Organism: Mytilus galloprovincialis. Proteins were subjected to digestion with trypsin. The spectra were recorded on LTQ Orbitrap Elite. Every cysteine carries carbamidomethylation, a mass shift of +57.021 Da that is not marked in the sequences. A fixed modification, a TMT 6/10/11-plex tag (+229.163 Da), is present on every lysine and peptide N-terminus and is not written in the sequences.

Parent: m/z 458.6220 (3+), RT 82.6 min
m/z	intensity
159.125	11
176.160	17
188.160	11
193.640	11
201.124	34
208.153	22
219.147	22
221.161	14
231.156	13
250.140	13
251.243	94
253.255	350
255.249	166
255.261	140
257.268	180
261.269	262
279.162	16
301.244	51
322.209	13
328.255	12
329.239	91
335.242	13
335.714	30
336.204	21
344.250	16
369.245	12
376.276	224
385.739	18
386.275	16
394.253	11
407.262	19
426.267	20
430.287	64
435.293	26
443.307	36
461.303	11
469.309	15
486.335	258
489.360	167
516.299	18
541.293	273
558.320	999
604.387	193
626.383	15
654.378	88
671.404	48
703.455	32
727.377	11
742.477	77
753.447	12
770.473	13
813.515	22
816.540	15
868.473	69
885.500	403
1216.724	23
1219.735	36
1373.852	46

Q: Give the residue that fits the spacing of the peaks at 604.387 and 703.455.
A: gap=99.068; residue=valine (V); residue mass=99.068

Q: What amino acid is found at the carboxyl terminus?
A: Lysine, symbol K.

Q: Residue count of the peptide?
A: Length: 8 residues.

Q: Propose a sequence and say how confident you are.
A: RGDIVDIK
Assignment confidence: 99%
Could also be: none found

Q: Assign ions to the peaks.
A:
193.640 → b1++
336.204 → b4++
376.276 → y1
385.739 → b5++
386.275 → b1
426.267 → b2-NH3
489.360 → y2
541.293 → b3-NH3
558.320 → b3
604.387 → y3
654.378 → b4-NH3
671.404 → b4
703.455 → y4
742.477 → a5
753.447 → b5-NH3
770.473 → b5
816.540 → y5
868.473 → b6-NH3
885.500 → b6
1373.852 → p

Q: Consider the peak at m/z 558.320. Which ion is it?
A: m/z 558.320 is assigned as b3, that is, the first 3 residues (RGD), charge 1+.

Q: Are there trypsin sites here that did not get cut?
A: Missed after R1; count 1.

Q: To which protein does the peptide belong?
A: Large ribosomal subunit protein eL21 (MGAL_10B025907, A0A8B6DM16), residues 36 to 43.

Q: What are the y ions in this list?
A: y1, y2, y3, y4 and y5.